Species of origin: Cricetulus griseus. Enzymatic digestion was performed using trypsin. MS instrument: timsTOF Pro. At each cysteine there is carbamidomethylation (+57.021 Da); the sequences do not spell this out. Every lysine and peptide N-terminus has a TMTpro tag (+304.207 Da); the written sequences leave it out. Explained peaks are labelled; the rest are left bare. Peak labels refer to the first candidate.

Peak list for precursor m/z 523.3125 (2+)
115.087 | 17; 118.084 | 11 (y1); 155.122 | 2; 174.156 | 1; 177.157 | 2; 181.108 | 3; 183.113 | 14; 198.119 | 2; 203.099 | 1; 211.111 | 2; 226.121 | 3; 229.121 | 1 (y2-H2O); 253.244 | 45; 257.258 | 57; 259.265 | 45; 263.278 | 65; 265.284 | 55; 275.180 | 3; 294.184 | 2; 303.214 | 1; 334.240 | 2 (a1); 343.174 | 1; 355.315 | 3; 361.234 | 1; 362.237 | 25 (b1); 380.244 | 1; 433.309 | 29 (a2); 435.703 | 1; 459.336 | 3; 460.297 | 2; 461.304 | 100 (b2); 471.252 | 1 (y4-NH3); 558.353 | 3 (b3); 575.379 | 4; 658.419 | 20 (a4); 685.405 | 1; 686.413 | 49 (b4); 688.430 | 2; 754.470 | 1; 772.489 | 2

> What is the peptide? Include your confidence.
GVPQIEV (fairly high)